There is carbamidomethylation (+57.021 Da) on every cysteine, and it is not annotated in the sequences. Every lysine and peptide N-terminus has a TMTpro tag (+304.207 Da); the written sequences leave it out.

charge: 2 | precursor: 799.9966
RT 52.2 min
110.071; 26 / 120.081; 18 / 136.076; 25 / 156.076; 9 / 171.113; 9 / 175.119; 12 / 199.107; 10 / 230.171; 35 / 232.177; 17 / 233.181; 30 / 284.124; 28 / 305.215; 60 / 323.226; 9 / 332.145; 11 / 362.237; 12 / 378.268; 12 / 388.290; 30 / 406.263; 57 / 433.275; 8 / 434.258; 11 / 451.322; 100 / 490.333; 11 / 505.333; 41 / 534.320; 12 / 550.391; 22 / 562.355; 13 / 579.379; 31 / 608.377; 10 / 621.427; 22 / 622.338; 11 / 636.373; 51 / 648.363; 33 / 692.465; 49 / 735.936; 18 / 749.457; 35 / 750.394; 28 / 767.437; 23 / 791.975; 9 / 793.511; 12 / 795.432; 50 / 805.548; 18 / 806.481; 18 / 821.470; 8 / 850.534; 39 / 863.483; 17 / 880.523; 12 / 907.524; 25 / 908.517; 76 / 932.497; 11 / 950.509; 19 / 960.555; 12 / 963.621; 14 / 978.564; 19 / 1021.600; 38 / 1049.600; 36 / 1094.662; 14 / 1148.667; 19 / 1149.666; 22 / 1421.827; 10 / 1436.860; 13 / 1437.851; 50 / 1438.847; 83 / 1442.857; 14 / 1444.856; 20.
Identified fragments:
- 305.215: intact tag
- 378.268: a1
- 406.263: b1
- 451.322: y1
- 505.333: b2
- 550.391: y2
- 608.377: a3
- 621.427: y3
- 636.373: b3
- 692.465: y4
- 749.457: b4
- 793.511: y5
- 806.481: b5
- 850.534: y6
- 907.524: b6
- 960.555: b7-H2O
- 963.621: y7
- 978.564: b7
- 1021.600: a8
- 1049.600: b8
- 1094.662: y8
- 1148.667: b9
- 1149.666: b9 M+1
Match: TVMLGTAAVK
How sure: high
Other candidates: n/a
Chemical formula: C59[13C]14H129N13[15N]4O19S | Monoisotopic mass: 1597.9722 Da | Precursor error: +4.0 ppm | Cleavages seen: 9 of 9 | Protein match: Ras-related protein Rab-25 (RAB25, P57735) | Residues: 53-62 | Organism: Homo sapiens | Stretches of unproven order: none

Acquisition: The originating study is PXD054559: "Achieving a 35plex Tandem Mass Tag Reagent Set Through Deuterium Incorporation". The sample comes from Homo sapiens. The sample: material: cells. Proteins were subjected to digestion with trypsin. Method used for fragmentation: HCD.